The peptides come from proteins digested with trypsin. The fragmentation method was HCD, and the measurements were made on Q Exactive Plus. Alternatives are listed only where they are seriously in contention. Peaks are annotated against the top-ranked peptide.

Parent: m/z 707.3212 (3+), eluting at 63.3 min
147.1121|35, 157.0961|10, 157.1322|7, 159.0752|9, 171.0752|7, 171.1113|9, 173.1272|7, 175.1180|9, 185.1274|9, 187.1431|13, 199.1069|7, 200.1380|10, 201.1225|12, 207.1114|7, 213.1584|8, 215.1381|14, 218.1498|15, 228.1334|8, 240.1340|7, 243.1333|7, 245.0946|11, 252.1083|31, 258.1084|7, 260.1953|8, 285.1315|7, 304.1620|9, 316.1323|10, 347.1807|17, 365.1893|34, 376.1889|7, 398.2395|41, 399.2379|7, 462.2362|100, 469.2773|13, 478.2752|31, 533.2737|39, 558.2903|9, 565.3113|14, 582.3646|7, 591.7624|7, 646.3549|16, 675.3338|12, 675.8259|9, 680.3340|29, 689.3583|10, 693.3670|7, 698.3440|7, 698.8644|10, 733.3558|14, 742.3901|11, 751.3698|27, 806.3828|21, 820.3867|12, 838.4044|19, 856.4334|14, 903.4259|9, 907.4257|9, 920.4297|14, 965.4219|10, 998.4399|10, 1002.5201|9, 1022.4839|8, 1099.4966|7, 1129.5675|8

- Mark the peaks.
  147.1121  y1 +K
218.1498  y2 +A
462.2362  y4 +P[Oxidation]M
533.2737  y5 +A
646.3549  y6 +L
806.3828  y7 +C[Carbamidomethyl]
920.4297  y8 +N
252.1083  b2 +HN
365.1893  b3 +I
478.2752  b4 +I
565.3113  b5 +S
680.3340  b6 +N[Deamidated]
751.3698  b7 +A
376.1889  b7(2+)
838.4044  b8 +S
998.4399  b9 +C[Carbamidomethyl]
200.1380  y2-H2O
201.1225  y2-NH3
347.1807  b3-H2O
733.3558  b7-H2O
820.3867  b8-H2O
591.7624  b11-H2O(2+)
157.1322  int. LA-CO
159.0752  int. AS
185.1274  int. LA
228.1334  int. NI
245.0946  int. P[Oxidation]M
316.1323  int. AP[Oxidation]M

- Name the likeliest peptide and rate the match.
  HNIISN[Deamidated]ASC[Carbamidomethyl]TTNC[Carbamidomethyl]LAP[Oxidation]MAK
Estimated probability: 90%
Lower-ranked matches: HNIISN[Deamidated]ASC[Carbamidomethyl]TTNC[Carbamidomethyl]LAPM[Oxidation]AK (confidence 10%)
Too few site-determining ions to place the modification firmly.

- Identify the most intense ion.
  The m/z 462.2362 peak is y4, meaning the last 4 residues (PMAK), charge 1+.